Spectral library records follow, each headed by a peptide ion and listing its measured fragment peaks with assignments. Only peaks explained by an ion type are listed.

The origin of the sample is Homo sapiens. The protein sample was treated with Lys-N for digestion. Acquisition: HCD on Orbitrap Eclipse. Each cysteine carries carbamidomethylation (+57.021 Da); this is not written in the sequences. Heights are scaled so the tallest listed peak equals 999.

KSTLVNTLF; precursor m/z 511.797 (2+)
120.0805 999 immonium F
166.0856 839 y1
187.1441 113 int(TL-CO)
188.1011 33 int(NT-CO)
198.0872 118 int(NT-H2O)
198.1227 32 b2-H2O
214.1189 35 int(VN)
215.1381 78 int(TL)
216.0979 41 int(NT)
279.1709 105 y2
299.1732 37 b3-H2O
363.7112 112 b7-H2O++
372.7147 166 b7++
401.2385 39 int(STLV)
428.2495 50 int(TLVN)
430.2646 199 b4
501.3386 73 a5
529.3339 398 b5
625.3636 47 b6-H2O
626.3499 128 b6-NH3
643.3738 381 b6
716.4278 97 a7
726.4121 530 b7-H2O
744.4220 759 b7
829.5118 68 a8
839.5002 80 b8-H2O
857.5103 147 b8
Estimated probability: 0.99

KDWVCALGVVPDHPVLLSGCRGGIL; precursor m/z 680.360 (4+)
133.0431 179 immonium C(cam)
171.1130 141 int(LG)
350.1463 333 int(PDH)
529.2728 137 b4
659.3468 269 int(PDHPVL)
689.3152 195 b5
732.3752 349 y7
760.3382 599 b6
795.9218 983 y15++
801.4064 227 y8-H2O
819.4097 801 y8
845.4625 429 y16++
873.4164 173 b7
923.4931 748 y18++
930.4525 854 b8
932.4958 295 y9
1029.5211 594 b9
1045.5776 251 y10
1241.7051 999 y12
1590.8370 259 y15
Estimated probability: 0.99

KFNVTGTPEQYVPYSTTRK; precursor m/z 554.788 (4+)
120.0805 71 immonium F
129.1020 190 y1-H2O
136.0755 276 immonium Y
199.1071 59 int(TP)
214.1183 35 int(NV)
227.1022 132 int(PE)
233.1279 98 int(PY-CO)
258.1089 39 int(EQ)
261.1229 34 int(PY)
286.6631 52 b5-H2O++
292.1278 51 int(QY)
355.1593 203 int(PEQ)
373.1872 44 b3-NH3
390.2133 65 b3
391.1969 45 int(QYV)
414.2204 39 b8-H2O++
417.7243 40 y7-H2O++
426.7314 385 y7++
476.2678 58 y8++
489.2807 103 b4
505.3079 73 y4
518.2233 159 int(PEQY)
542.7739 86 b10-H2O++
575.3146 39 y5-NH3
590.3206 45 b5
592.3384 371 y5
612.8217 36 y10-H2O++
613.3170 68 y10-NH3++
617.2903 150 int(PEQYV)
621.8337 42 y10++
629.3422 39 b6-H2O
647.3422 119 b6
686.3541 45 y11++
720.3984 44 a7
726.3649 42 y12-NH3++
730.3882 140 b7-H2O
734.8753 104 y12++
748.4012 193 b7
755.4031 198 y6
834.4481 40 y7-H2O
835.4383 50 y7-NH3
852.4548 999 y7
951.5197 92 y8
1084.5393 46 b10-H2O
1114.5824 76 y9
Estimated probability: 0.99

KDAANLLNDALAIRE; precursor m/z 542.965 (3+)
157.1341 89 int(AL-CO)
185.1273 65 int(AL)
230.0774 131 int(ND)
244.1297 69 b2
287.1348 121 y2-NH3
304.1614 112 y2
343.1613 63 int(LND)
386.2034 68 b4
417.2445 237 y3
478.2488 128 b9++
483.2201 273 b5-NH3
488.2810 999 y4
500.2465 274 b5
596.3058 264 b6-NH3
601.3638 829 y5
613.3279 759 b6
672.4006 539 y6
726.4133 227 b7
787.4331 335 y7
883.4489 88 y8-H2O
901.4718 781 y8
955.4857 212 b9
1009.4922 66 b10-NH3
1026.5118 154 b10
Estimated probability: 0.99